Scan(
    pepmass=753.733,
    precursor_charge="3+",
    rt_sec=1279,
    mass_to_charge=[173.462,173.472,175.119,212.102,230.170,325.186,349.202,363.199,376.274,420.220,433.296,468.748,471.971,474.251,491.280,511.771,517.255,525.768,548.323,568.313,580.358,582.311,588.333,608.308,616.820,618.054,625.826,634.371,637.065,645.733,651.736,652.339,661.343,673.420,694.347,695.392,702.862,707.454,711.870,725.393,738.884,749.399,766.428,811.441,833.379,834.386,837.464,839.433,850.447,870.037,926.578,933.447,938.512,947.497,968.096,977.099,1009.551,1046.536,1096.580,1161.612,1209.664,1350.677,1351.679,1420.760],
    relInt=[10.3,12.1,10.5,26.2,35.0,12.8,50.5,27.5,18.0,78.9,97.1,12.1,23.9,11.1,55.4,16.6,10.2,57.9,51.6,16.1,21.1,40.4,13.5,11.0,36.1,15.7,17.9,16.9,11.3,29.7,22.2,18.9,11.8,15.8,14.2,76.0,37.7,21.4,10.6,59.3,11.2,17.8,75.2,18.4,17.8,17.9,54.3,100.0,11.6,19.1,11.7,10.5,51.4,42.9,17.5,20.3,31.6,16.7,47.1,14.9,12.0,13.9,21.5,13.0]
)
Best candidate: (+229.16)-FNPHNPNLSATAAFDGK(+229.16)
Estimated confidence: confident
Mods: a TMT 6/10/11-plex tag on the N-terminus and a TMT 6/10/11-plex tag on K17; Monoisotopic mass: 2258.1850 Da; Share of listed intensity explained: 69%; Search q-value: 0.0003; From protein: Protein transport protein SEC31 (CTHT_0002660, G0RZE3); Taxon: Chaetomium thermophilum; Measured neutral mass: 2258.177 Da
Labelled peaks: 212.102 (int NP), 230.170 (whole tag), 325.186 (int PNL), 363.199 (b4^2), 376.274 (y1), 420.220 (b5^2), 433.296 (y2), 468.748 (b6^2), 474.251 (b2-17), 491.280 (b2), 517.255 (b7-17^2), 525.768 (b7^2), 548.323 (y3), 582.311 (b8^2), 588.333 (b3), 616.820 (b9-18^2), 625.826 (b9^2), 652.339 (b10-18^2), 661.343 (b10^2), 695.392 (y4), 702.862 (b11-18^2), 711.870 (b11^2), 725.393 (b4), 749.399 (y5-17), 766.428 (y5), 811.441 (a5), 837.464 (y6), 839.433 (b5), 938.512 (y7), 1009.551 (y8), 1096.580 (y9), 1209.664 (y10), 1420.760 (y12)

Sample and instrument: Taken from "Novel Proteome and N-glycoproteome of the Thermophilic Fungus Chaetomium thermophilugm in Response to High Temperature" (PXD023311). The sample was prepared from Thermochaetoides thermophila. Sample conditions: strain: CGMCC 3.17990; material: mycelium; medium: CCM medium; time: 3 days growth; temperature: 30, 50 and 55 °C mixed in one TMT set; fraction: 12. Protein cleavage by trypsin. Spectra were acquired by HCD fragmentation; the instrument was Q Exactive Plus.